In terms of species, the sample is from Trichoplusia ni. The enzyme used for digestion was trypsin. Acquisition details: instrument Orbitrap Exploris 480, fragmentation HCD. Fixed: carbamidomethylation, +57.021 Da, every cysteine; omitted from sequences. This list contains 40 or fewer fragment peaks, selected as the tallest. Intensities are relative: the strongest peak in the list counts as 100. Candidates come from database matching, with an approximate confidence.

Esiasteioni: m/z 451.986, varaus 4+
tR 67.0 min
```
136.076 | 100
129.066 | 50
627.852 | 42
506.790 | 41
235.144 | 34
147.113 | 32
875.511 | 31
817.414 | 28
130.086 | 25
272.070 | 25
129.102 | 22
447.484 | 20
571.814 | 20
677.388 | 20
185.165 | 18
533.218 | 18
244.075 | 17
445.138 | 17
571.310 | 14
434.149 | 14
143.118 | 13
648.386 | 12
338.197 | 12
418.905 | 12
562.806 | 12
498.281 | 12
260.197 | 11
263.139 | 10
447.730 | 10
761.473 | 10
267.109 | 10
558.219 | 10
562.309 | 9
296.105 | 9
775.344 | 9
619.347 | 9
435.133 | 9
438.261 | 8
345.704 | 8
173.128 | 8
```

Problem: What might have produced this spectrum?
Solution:
1. QCYVLEHNLLRTMK - 99%

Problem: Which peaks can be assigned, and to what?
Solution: y1-H2O = 129.102, y1-NH3 = 130.086, immonium Y = 136.076, y1 = 147.113, internal YV-CO = 235.144, internal YV = 263.139, internal EH = 267.109, b2-NH3 = 272.070, y8^3 = 338.197, y10^3 = 418.905, b3-H2O = 434.149, b3-NH3 = 435.133, y7^2 = 438.261, precursor-H2O^4 = 447.484, precursor-NH3^4 = 447.730, y8-NH3^2 = 498.281, y8^2 = 506.790, b4-H2O = 533.218, y9-H2O^2 = 562.309, y9-H2O^2 iso1 = 562.806, y9^2 = 571.310, y10-NH3^2 = 619.347, y10^2 = 627.852, y5 = 648.386, y11^2 = 677.388, y6 = 761.473, b6-H2O = 775.344, y7 = 875.511

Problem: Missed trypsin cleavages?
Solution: Missed after R11; count 1.

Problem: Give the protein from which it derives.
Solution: Sulfide:quinone oxidoreductase, mitochondrial (LOC113494746, A0A7E5VLC4), residues 351 to 364.

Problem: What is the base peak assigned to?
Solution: It is immonium Y at m/z 136.076: the immonium ion of tyrosine.

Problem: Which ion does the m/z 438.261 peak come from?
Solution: m/z 438.261, ion y7^2, the last 7 residues (NLLRTMK), charge 2+.